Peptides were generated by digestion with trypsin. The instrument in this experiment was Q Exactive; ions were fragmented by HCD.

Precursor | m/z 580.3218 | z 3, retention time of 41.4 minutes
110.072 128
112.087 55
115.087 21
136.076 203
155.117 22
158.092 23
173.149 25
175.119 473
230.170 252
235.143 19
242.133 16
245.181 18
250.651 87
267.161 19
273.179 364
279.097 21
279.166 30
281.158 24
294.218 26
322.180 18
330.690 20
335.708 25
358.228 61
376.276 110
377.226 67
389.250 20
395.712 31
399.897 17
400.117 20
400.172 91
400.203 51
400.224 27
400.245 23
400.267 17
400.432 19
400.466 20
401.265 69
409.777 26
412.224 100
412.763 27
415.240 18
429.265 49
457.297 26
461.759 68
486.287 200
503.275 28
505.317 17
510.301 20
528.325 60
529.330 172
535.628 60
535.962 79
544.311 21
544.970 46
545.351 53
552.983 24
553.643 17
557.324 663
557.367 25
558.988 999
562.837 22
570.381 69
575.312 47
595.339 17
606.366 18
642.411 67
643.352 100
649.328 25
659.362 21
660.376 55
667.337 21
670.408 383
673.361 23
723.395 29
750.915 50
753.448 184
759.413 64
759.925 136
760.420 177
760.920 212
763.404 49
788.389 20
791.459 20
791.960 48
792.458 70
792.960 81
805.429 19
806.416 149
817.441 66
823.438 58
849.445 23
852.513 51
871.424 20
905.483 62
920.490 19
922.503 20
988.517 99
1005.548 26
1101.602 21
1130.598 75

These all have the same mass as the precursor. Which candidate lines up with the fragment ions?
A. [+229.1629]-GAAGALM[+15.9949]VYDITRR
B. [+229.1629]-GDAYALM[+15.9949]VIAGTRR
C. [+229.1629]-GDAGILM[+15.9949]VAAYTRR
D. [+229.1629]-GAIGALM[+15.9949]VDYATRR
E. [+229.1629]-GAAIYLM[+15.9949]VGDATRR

It is A, [+229.1629]-GAAGALM[+15.9949]VYDITRR. b and y ions that find a matching peak: 15 for A, 1 for B, 3 for C, 3 for D and 3 for E.

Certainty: very high, 99%
Fragment ions:
ion	m/z
R-NH3 immonium	112.087
Y immonium	136.076
y1-NH3	158.092
y1	175.119
whole tag	230.170
y4²⁺	273.179
internal YD	279.097
y5-NH3²⁺	322.180
y5²⁺	330.690
b2	358.228
y6²⁺	412.224
y3-NH3	415.240
b3	429.265
y7²⁺	461.759
b4	486.287
y4-NH3	528.325
a5	529.330
y4	545.351
b5	557.324
parent-CH4SO³⁺	558.988
a6	642.411
y5-NH3	643.352
y5	660.376
b6	670.408
b7-CH4SO	753.448
y6-H2O	805.429
y6-NH3	806.416
b7	817.441
y6	823.438
b8-CH4SO	852.513
y7-NH3	905.483
y7	922.503
y8-CH4SO	1005.548
b10-CH4SO	1130.598